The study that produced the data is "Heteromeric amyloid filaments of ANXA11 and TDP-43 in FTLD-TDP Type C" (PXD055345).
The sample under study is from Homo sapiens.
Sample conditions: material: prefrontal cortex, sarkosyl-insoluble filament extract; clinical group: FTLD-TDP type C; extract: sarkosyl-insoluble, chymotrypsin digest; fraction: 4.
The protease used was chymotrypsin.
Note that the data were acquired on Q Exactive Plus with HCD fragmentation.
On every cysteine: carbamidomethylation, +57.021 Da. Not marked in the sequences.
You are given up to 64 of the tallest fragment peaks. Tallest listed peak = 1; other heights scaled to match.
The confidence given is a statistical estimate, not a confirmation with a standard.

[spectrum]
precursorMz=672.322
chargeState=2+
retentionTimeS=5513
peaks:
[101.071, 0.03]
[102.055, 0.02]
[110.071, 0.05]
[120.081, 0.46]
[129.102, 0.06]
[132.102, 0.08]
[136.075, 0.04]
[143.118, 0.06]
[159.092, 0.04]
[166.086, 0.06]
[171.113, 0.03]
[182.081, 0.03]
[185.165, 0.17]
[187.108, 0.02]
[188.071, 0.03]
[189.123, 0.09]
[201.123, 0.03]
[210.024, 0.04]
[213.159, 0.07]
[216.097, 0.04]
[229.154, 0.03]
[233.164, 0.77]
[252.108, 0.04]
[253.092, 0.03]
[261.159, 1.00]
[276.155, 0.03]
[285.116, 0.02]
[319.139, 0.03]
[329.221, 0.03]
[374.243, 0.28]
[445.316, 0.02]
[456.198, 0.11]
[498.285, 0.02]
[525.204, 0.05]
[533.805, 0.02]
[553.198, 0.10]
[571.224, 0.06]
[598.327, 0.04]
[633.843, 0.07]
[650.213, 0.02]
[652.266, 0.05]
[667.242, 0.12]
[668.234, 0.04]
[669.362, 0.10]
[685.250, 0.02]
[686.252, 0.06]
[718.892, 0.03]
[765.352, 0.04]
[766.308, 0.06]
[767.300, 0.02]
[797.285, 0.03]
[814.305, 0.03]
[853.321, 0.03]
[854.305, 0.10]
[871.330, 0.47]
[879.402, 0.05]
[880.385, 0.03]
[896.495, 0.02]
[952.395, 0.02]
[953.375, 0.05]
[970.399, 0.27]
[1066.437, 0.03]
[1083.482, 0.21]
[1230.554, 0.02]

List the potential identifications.
LFLVGQDDHNW - 0.99

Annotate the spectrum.
101.071 is imm Q, 110.071 is imm H, 120.081 is imm F, 159.092 is imm W, 185.165 is internal LV-CO, 213.159 is internal LV, 233.164 is a2, 252.108 is internal HN, 253.092 is internal DH, 261.159 is b2, 319.139 is y2, 374.243 is b3, 456.198 is y3, 571.224 is y4, 668.234 is y5-H2O, 686.252 is y5, 797.285 is y6-NH3, 814.305 is y6, 853.321 is y7-H2O, 854.305 is y7-NH3, 871.330 is y7, 952.395 is y8-H2O, 953.375 is y8-NH3, 970.399 is y8, 1083.482 is y9, 1230.554 is y10

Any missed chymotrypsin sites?
3, C-terminal to L1, F2 and L3.

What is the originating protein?
Acyl-coenzyme A thioesterase 1 (ACOT1, Q86TX2), residues 319 to 329 (shared; other genes: 1).

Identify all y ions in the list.
y2, y3, y4, y5, y6, y7, y8, y9 and y10.